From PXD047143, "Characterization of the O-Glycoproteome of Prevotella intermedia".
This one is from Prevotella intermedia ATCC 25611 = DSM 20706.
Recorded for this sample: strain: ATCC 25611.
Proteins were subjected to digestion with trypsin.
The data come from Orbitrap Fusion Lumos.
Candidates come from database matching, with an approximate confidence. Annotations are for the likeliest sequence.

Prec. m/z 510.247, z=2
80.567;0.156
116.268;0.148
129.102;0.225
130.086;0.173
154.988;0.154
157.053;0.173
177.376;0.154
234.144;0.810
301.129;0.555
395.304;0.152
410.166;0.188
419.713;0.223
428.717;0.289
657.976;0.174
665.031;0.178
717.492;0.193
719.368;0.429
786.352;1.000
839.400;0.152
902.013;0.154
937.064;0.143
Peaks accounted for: y2 +SK 234.144; y6 719.368; y7(2+) +H 428.717; b2 +YH 301.129; b6 786.352; y1-18 129.102; y1-17 130.086; y7-17 839.400; y7-18(2+) 419.713
Match: YHVRDDSK
Confidence in the match: very likely, 90%
Modified residues: none | Chemical formula: C43H66N14O15 | Monoisotopic mass: 1018.4832 Da | Explained intensity: 66% | Bonds covered: 3 of 7 | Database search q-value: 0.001